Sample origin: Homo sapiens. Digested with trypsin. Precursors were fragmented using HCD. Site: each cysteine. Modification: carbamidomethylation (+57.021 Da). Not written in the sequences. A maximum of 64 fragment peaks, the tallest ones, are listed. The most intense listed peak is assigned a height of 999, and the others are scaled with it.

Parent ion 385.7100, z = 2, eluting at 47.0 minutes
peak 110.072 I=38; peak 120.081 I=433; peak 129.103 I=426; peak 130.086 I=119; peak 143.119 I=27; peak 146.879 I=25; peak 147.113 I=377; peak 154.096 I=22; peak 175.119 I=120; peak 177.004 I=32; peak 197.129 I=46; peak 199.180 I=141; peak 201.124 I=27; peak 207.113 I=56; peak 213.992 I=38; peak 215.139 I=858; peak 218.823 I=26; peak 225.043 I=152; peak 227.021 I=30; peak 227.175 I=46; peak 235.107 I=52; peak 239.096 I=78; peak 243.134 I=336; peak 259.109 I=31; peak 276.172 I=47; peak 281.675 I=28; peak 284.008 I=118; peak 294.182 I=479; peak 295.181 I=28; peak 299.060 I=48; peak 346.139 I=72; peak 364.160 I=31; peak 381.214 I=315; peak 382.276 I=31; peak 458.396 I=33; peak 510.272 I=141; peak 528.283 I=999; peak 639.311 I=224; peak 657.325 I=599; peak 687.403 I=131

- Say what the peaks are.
  147.11 y1 +K, 294.18 y2 +F, 381.21 y3 +S, 528.28 y4 +F, 657.33 y5 +Q[+0.9840], 243.13 b2 +LQ[+0.9840], 129.10 y1-H2O, 130.09 y1-NH3, 276.17 y2-H2O, 510.27 y4-H2O, 639.31 y5-H2O, 215.14 a2, 207.11 internal FS-CO, 235.11 internal FS, 120.08 F immonium

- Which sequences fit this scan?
  - LQ[+0.9840]FSFK [85%]
- IQ[+0.9840]FSFK [10%]

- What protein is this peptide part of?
  cAMP-dependent protein kinase catalytic subunit gamma (PRKACG, P22612), residues 107 to 112; the same sequence is also encoded elsewhere (other genes: 1).